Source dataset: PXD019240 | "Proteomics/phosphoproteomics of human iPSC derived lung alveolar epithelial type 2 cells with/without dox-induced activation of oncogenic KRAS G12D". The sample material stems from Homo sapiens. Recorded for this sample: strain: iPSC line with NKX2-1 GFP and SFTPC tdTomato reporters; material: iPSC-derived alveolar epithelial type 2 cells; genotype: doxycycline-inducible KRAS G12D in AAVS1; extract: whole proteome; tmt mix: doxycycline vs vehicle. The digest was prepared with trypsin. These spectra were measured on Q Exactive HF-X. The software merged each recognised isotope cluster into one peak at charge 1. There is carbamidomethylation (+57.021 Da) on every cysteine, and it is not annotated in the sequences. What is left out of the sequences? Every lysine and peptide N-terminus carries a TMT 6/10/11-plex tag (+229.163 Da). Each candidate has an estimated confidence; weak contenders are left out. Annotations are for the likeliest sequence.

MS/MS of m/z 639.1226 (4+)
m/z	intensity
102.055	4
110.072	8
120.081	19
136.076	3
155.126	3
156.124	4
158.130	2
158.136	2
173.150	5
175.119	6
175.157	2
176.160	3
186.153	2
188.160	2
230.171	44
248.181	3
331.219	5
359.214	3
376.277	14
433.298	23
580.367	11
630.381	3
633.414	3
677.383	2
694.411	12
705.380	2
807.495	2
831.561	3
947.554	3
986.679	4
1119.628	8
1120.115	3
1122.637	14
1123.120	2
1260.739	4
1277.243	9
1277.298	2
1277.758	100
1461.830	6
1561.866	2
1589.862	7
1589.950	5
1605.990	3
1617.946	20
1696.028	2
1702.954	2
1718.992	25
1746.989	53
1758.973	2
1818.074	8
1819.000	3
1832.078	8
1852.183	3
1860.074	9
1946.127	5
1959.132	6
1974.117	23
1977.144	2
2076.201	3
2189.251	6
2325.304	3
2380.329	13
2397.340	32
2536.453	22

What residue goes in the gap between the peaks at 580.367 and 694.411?
Peak-to-peak difference 114.044; matches asparagine (N), residue mass 114.043.

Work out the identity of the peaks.
  376.277 y1 +K
  433.298 y2 +G
  580.367 y3 +F
  694.411 y4 +N
  807.495 y5 +I
  359.214 b1 +E
  1617.946 b8
  1746.989 b9 +E
  1860.074 b10 +I
  1974.117 b11 +N
  677.383 y4-NH3
  331.219 a1
  1589.950 a8
  1718.992 a9
  1832.078 a10
  1946.127 a11
  1277.243 precursor^2
  102.055 immonium E
  120.081 immonium F
  230.171 cleaved tag

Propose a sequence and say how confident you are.
EQKEKTGEEINFGK [0.99]

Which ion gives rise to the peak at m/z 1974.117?
What appears at m/z 1974.117 is b11, namely the first 11 residues (EQKEKTGEEIN), charge 1+.

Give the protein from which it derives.
Double-strand break repair protein MRE11 (MRE11, P49959), residues 403 to 416.